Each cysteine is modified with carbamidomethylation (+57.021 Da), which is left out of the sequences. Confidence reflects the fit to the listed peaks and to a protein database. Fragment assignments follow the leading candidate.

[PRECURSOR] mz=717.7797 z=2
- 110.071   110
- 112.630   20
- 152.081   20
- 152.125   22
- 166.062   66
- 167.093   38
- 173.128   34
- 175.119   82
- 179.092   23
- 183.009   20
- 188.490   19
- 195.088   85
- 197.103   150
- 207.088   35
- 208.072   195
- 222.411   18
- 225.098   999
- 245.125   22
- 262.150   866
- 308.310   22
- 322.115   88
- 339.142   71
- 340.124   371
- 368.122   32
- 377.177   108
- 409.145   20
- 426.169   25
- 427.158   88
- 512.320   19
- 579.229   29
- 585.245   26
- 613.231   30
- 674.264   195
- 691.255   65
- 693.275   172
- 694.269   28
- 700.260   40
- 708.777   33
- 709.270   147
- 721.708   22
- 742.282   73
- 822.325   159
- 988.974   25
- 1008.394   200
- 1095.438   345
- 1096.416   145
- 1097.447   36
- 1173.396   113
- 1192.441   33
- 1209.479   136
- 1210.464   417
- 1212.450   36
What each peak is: y1+ +R (175.119), y2+ +S (262.150), y3+ +D (377.177), y5+ +SD (579.229), y6+ +N (693.275), y7+ +E (822.325), y8+ +W (1008.394), y9+ +S (1095.438), y10+ +N(deam) (1210.464), y11++ +H (674.264), b2+ +SH (225.098), b3+ +N(deam) (340.124), b4+ +S (427.158), b5+ +W (613.231), b6+ +E (742.282), b10+ (1173.396), y2-NH3+ (245.125), y10-H2O+ (1192.441), b2-H2O+ (207.088), b3-H2O+ (322.115), b4-H2O+ (409.145), a2+ (197.103), a5+ (585.245), p-H2O++ (708.777), p-NH3++ (709.270), immonium H (110.071)
Putative peptide: SHN(deam)SWENSDDSR (prob. 99%)
Formula: C56H79N19O26
Calculated monoisotopic mass: 1433.5444 Da
Cleavages seen: 10 of 11
From protein: Echinoderm microtubule-associated protein-like 4 (EML4, Q9HC35)
Location: 181-192
Species: Homo sapiens
Neutral mass: 1433.545 Da
Residues the ladder does not order: S8-D9

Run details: The sample derives from Homo sapiens. Experimental condition: material: peripheral blood mononuclear cell nuclear extract; treatment: none (nuclear proteome); extract: nuclear extract, FASP digest; method: label-free, SAX fractionation; fraction: SAX pH 4. Proteins were subjected to digestion with trypsin. Precursors were fragmented using HCD.